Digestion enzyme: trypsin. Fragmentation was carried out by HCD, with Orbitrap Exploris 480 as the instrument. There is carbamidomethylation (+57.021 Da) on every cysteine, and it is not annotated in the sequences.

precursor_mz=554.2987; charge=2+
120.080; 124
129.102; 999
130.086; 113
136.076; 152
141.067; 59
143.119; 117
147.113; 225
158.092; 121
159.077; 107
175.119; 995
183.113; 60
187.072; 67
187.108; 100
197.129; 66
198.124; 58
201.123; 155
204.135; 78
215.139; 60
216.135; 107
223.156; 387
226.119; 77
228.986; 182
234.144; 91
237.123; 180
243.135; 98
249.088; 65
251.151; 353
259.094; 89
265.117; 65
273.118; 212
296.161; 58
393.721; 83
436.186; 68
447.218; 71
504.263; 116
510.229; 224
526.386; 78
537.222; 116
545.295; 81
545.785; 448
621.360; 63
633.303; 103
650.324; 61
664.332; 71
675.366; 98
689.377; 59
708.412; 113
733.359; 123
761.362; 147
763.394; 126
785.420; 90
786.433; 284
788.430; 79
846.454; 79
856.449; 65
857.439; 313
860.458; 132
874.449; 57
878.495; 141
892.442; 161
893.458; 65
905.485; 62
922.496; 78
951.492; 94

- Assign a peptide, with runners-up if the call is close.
  1. RYNIGETVR | good

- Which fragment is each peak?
  175.119	y1 +R
788.430	y7
951.492	y8 +Y
733.359	b6
158.092	y1-NH3
545.295	prec-H2O++
545.785	prec-NH3++
136.076	immonium Y

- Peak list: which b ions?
  b6.

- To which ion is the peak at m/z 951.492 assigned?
  m/z 951.492 is identified as y8, representing the last 8 residues (YNIGETVR), charge 1+.